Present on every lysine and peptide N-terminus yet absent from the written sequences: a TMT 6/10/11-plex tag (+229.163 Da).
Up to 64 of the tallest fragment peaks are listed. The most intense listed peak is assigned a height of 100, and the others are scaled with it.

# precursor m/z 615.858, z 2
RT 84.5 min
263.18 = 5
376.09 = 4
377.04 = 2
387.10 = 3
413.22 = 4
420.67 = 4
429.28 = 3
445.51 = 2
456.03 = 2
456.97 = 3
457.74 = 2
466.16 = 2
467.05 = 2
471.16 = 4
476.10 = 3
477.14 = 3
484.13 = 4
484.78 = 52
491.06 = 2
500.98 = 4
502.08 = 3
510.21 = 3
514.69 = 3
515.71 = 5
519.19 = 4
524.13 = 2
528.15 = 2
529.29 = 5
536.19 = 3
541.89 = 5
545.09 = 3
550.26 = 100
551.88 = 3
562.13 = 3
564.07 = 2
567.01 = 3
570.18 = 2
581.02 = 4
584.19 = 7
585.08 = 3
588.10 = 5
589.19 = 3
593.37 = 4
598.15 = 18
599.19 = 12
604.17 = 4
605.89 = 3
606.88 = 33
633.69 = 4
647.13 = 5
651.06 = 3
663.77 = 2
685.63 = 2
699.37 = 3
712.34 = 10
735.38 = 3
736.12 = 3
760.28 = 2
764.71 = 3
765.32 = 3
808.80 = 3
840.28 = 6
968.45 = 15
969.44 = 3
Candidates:
1. LQIQQQML [98%]
Mods: only the fixed ones
Formula: C51[13C]4H96N13[15N]O15S
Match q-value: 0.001
Protein: Trinucleotide repeat-containing gene 6C protein (TNRC6C, Q9HCJ0)
Protein positions: 1371-1378
Residues the ladder does not order: L1-Q2, M7-L8
Annotated peaks:
263.18 = 5 [unknown]
376.09 = 4 [unknown]
377.04 = 2 [unknown]
387.10 = 3 [unknown]
413.22 = 4 [unknown]
420.67 = 4 [unknown]
429.28 = 3 [unknown]
445.51 = 2 [unknown]
456.03 = 2 [unknown]
456.97 = 3 [unknown]
457.74 = 2 [unknown]
466.16 = 2 [unknown]
467.05 = 2 [unknown]
471.16 = 4 [b2]
476.10 = 3 [unknown]
477.14 = 3 [unknown]
484.13 = 4 [unknown]
484.78 = 52 [unknown]
491.06 = 2 [unknown]
500.98 = 4 [unknown]
502.08 = 3 [unknown]
510.21 = 3 [unknown]
514.69 = 3 [unknown]
515.71 = 5 [unknown]
519.19 = 4 [y4]
524.13 = 2 [unknown]
528.15 = 2 [unknown]
529.29 = 5 [unknown]
536.19 = 3 [unknown]
541.89 = 5 [unknown]
545.09 = 3 [unknown]
550.26 = 100 [unknown]
551.88 = 3 [unknown]
562.13 = 3 [unknown]
564.07 = 2 [unknown]
567.01 = 3 [unknown]
570.18 = 2 [unknown]
581.02 = 4 [unknown]
584.19 = 7 [b3]
585.08 = 3 [b3 M+1]
588.10 = 5 [unknown]
589.19 = 3 [unknown]
593.37 = 4 [unknown]
598.15 = 18 [unknown]
599.19 = 12 [unknown]
604.17 = 4 [unknown]
605.89 = 3 [unknown]
606.88 = 33 [prec-18(2+)]
633.69 = 4 [unknown]
647.13 = 5 [y5]
651.06 = 3 [unknown]
663.77 = 2 [unknown]
685.63 = 2 [unknown]
699.37 = 3 [unknown]
712.34 = 10 [b4]
735.38 = 3 [unknown]
736.12 = 3 [unknown]
760.28 = 2 [y6]
764.71 = 3 [unknown]
765.32 = 3 [unknown]
808.80 = 3 [unknown]
840.28 = 6 [b5]
968.45 = 15 [b6]
969.44 = 3 [b6 M+1]

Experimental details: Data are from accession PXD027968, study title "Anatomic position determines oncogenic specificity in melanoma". Source organism: Homo sapiens. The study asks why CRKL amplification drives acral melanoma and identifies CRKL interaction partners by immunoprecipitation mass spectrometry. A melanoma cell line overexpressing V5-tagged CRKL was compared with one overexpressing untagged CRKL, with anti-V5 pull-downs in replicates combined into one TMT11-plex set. Recorded for this sample: strain: WM3918; material: melanoma cells; genotype: CRKL overexpression; extract: anti-V5 immunoprecipitation; multiplexed groups: V5-tagged CRKL bait (6 replicates) and untagged CRKL control (5 replicates). Digestion enzyme: trypsin. Which instrument and fragmentation? Orbitrap Fusion Lumos and CID. Low-resolution MS/MS; allow 0.5 m/z on fragment masses.